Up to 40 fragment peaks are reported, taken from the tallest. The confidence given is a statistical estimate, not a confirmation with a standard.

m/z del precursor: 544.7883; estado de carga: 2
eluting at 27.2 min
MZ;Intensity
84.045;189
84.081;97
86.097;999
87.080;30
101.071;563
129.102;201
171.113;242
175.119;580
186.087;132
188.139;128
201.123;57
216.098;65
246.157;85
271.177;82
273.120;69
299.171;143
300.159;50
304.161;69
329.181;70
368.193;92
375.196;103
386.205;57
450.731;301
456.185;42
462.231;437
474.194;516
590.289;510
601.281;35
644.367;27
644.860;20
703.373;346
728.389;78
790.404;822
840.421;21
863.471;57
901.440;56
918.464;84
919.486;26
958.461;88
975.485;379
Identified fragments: 175.119 (y1), 304.161 (y2), 375.196 (y3), 462.231 (y4), 590.289 (y5), 703.373 (y6), 790.404 (y7), 918.464 (y8), 975.485 (y9), 171.113 (b2), 299.171 (b3), 386.205 (b4), 901.440 (y8-NH3), 450.731 (y8-H2O²⁺), 958.461 (y9-NH3), 368.193 (b4-H2O), 271.177 (a3), 186.087 (int(GQ)), 201.123 (int(SL)), 216.098 (int(QS)), 273.120 (int(GQS)), 329.181 (int(QSL)), 84.045 (imm. E-H2O), 86.097 (imm. L/I), 101.071 (imm. Q)
Likeliest peptide: LGQSLQSAER, probability 99%
Molecular formula: C44H77N15O17
Monoisotopic mass: 1087.5622 Da
Precursor mass error: -0.1 ppm
Share of listed intensity explained: 82%
Bonds covered: 9 of 9
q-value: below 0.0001
Taxon: Mus musculus

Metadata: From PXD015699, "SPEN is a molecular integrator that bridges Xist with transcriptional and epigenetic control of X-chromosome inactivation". Species of origin: Mus musculus. The sample: material: nuclear extract; extract: GFP-trap immunoprecipitate. For digestion, trypsin was used. MS2 spectra: HCD, acquired on Q Exactive HF-X.